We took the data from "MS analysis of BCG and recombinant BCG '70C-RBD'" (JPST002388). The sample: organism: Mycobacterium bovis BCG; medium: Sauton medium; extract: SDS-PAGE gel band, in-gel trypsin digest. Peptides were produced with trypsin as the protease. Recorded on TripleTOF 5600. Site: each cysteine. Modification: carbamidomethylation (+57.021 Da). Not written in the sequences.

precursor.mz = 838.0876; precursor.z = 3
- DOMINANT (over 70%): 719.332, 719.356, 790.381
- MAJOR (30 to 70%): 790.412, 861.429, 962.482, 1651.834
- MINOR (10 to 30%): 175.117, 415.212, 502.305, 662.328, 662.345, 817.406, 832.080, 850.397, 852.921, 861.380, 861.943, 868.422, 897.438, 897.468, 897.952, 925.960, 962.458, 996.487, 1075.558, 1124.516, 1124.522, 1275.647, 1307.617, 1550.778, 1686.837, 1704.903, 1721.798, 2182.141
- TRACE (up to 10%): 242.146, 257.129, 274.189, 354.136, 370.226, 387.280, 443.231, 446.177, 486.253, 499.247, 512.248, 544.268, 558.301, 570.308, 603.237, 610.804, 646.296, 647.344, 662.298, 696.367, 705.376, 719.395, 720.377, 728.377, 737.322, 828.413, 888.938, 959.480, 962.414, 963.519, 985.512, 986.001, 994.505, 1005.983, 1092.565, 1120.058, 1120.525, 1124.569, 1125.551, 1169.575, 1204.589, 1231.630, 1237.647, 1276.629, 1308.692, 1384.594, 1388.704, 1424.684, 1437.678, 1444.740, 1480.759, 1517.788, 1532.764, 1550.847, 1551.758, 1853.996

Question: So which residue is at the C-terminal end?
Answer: Arginine, written R.

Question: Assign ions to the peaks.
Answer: y1 +R 175.12, y2 +V 274.19, y4 +DI 502.31, y5 +C 662.33, y6 +G 719.36, y7 +A 790.38, y8 +A 861.43, y9 +T 962.48, y10 +L 1075.56, y11 +E 1204.59, y12 +A 1275.65, y13 +I 1388.70, y20(3+) 720.38, b3 +THD 354.14, b8 868.42, b9 +Q 996.49, b10 +Q 1124.52, b13 +IAE 1437.68, b14 +L 1550.78, b15 +T 1651.83, b16(2+) +A 861.94, b17(2+) +A 897.47, b18(2+) +G 925.96, b19(2+) +C 1005.98, b21(2+) +DI 1120.06, b22(2+) +V 1169.58, b7-H2O 737.32, b8-H2O 850.40, b11-NH3(2+) 610.80, b14-H2O 1532.76, b15-H2O(2+) 817.41, b16-H2O(2+) 852.92, b17-NH3(2+) 888.94, precursor-H2O(3+) 832.08

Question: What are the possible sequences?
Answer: THDVNSTLQQIAELTAAGCDIVR (very strong, 99%)